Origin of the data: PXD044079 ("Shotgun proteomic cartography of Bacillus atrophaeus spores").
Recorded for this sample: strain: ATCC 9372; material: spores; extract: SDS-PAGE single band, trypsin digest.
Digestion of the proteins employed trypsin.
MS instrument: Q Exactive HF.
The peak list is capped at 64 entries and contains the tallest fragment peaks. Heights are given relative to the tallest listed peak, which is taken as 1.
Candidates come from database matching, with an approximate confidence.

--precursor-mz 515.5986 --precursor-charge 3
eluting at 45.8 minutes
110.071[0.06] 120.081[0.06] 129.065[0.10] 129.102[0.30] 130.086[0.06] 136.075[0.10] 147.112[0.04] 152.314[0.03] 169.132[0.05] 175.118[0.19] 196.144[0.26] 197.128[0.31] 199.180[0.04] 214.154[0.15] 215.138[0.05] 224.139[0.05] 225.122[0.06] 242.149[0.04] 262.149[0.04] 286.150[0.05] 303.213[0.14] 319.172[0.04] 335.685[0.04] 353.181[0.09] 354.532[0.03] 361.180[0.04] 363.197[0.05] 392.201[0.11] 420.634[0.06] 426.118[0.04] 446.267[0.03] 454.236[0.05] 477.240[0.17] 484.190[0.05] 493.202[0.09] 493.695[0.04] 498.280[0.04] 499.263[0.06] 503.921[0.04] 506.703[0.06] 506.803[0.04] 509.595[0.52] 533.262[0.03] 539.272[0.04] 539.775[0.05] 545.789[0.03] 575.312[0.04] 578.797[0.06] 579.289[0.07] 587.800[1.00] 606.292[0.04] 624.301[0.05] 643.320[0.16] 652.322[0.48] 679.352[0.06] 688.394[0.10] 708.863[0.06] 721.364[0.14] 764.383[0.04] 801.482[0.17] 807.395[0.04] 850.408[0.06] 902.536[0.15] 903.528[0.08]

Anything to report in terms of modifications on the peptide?
The answer is no.

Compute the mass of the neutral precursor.
From (m/z − 1.00728) × 3 we get 1543.774 Da.

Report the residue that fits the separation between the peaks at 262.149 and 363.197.
The residue mass of threonine (T) is 101.048, which matches the gap of 101.048.

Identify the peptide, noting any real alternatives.
QIEPAREPFNTSR
How sure: very high

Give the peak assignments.
y1+ (175.118), y2+ (262.149), y3+ (363.197), y4+ (477.240), y6+ (721.364), y6++ (361.180), y7+ (850.408), y10++ (587.800), y10+++ (392.201), y11++ (652.322), y12++ (708.863), b2+ (242.149), y5-H2O+ (606.292), y10-H2O++ (578.797), y10-NH3++ (579.289), y11-H2O++ (643.320), b2-H2O+ (224.139), b2-NH3+ (225.122), b3-H2O+ (353.181), b7-NH3+ (807.395), a2+ (214.154), precursor-H2O+++ (509.595), internal-RE (286.150), internal-EPAR (454.236), imm. F (120.081)